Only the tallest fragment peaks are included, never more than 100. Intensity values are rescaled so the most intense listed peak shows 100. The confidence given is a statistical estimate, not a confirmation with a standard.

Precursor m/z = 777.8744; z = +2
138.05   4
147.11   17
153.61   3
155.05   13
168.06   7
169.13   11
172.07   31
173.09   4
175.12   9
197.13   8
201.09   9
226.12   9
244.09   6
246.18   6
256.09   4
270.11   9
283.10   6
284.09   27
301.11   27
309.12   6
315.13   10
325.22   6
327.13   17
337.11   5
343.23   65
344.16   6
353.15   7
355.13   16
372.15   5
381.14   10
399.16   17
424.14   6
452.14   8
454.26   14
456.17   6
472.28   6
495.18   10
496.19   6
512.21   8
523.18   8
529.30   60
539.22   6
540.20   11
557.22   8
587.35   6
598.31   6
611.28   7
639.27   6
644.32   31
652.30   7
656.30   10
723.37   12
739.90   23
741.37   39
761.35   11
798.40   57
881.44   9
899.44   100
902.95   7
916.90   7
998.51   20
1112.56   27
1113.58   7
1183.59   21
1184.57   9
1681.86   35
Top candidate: GNEAANVTGPN[+0.9840]GEPVK, 99%
Elemental formula: C64H103N19O26; Bonds covered: 13 of 15; Neutral mass: 1553.734 Da; Order not fixed by the main ion series: G1-N2, G12-E13
Fragment matches:
y1 147.11
y2 246.18
y3 343.23
y5 529.30
y6 644.32
y7 741.37
y8 798.40
y9 899.44
y10 998.51
y11 1112.56
y12 1183.59
b2 172.07
b3 301.11
b4 372.15
b6 557.22
b7 656.30
y3-H2O 325.22
y4-H2O 454.26
y7-H2O 723.37
y9-H2O 881.44
b2-NH3 155.05
b3-H2O 283.10
b3-NH3 284.09
b4-NH3 355.13
b6-H2O 539.22
b6-NH3 540.20
b7-NH3 639.27
internal-PV-CO 169.13
internal-EA-CO 173.09
internal-PV 197.13
internal-EA 201.09
internal-NE 244.09
internal-GPN[+0.9840] 270.11
internal-NEA 315.13
internal-GPN[+0.9840]G 327.13

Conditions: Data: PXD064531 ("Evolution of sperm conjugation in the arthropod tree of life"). Conditions of this sample: organism: Lepyronia quadrangularis; material: spermatostyles (pooled from several males); extract: SDS-PAGE gel slice, in-gel tryptic digest; fraction: gel slice 3. Protein cleavage by trypsin. The instrument was Orbitrap Fusion Lumos.